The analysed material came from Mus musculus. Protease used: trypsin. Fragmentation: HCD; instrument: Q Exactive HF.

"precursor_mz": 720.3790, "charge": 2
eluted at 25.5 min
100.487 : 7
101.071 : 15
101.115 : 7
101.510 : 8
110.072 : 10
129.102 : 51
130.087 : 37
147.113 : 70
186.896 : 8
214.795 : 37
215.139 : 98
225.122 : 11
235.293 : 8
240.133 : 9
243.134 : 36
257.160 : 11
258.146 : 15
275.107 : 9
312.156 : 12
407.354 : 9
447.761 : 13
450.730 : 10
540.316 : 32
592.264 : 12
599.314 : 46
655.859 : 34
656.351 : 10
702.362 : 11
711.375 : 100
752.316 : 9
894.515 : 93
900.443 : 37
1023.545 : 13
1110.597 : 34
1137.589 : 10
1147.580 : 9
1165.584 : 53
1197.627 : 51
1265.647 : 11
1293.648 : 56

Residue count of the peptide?
Length: 13 residues.

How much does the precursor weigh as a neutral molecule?
1438.743 Da. Working: subtract the proton mass 1.00728 from the m/z, then multiply by 2.

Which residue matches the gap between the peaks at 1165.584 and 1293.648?
The separation is 128.064, consistent with glutamine (Q) at residue mass 128.059.

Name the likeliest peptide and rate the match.
#1 ELSSEPRTPPAQK, 99%

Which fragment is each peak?
m/z 101.071: imm. Q
m/z 129.102: y1-H2O
m/z 130.087: y1-NH3
m/z 147.113: y1
m/z 215.139: a2
m/z 225.122: b2-H2O
m/z 243.134: b2
m/z 257.160: y2-H2O
m/z 258.146: y2-NH3
m/z 312.156: b3-H2O
m/z 447.761: y8++
m/z 450.730: b8++
m/z 540.316: y5
m/z 599.314: y11++
m/z 655.859: y12++
m/z 711.375: precursor-H2O++
m/z 894.515: y8
m/z 900.443: b8
m/z 1023.545: y9
m/z 1110.597: y10
m/z 1137.589: a11
m/z 1147.580: b11-H2O
m/z 1165.584: b11
m/z 1197.627: y11
m/z 1265.647: a12
m/z 1293.648: b12